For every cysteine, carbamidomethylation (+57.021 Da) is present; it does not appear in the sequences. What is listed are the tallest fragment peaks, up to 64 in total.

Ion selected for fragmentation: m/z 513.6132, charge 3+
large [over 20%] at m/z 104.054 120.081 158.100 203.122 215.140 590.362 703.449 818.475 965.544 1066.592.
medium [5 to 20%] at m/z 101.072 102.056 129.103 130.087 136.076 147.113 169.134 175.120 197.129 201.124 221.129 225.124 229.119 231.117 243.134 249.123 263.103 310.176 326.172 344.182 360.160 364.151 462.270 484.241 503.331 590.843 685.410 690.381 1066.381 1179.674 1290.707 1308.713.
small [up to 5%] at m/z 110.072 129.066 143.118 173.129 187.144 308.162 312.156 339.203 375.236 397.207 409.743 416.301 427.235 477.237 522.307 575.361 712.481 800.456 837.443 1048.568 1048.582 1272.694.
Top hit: MVELTFDLSSLRK
Assignment confidence: very high, 99%
Chemical formula: C68H115N17O21S; Theoretical neutral mass: 1537.8174 Da; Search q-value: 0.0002; Source protein: Acetyl-CoA carboxylase, putative (Tb08.10K10.720, Q57YR7); Protein positions: 1259-1271; Organism: Trypanosoma brucei; Observed mass: 1537.818 Da; Order not fixed by the main ion series: M1-V2, L11-R12
Peak assignments:
m/z 147.11: y1+
m/z 416.30: y3+
m/z 503.33: y4+
m/z 590.36: y5+
m/z 703.45: y6+
m/z 818.48: y7+
m/z 409.74: y7++
m/z 965.54: y8+
m/z 1066.59: y9+
m/z 1179.67: y10+
m/z 1308.71: y11+
m/z 231.12: b2+
m/z 360.16: b3+
m/z 129.10: y1-H2O+
m/z 130.09: y1-NH3+
m/z 1048.58: y9-H2O+
m/z 1290.71: y11-H2O+
m/z 203.12: a2+
m/z 173.13: internal-LS-CO
m/z 187.14: internal-LT-CO
m/z 197.13: internal-LT-H2O
m/z 201.12: internal-LS
m/z 215.14: internal-LT
m/z 221.13: internal-TF-CO
m/z 225.12: internal-EL-H2O
m/z 229.12: internal-VE
m/z 243.13: internal-EL
m/z 249.12: internal-TF
m/z 263.10: internal-FD
m/z 326.17: internal-ELT-H2O
m/z 344.18: internal-ELT
m/z 364.15: internal-TFD
m/z 477.24: internal-LTFD
m/z 102.06: imm. E
m/z 104.05: imm. M
m/z 120.08: imm. F

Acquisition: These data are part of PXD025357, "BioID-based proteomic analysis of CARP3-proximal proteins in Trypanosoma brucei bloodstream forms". Source organism: Trypanosoma brucei. Conditions of this sample: material: cells; time: bloodstream form. The digest was prepared with trypsin. Tandem mass spectra were obtained on Q Exactive. Note that fragments of known charge are reported as if singly charged.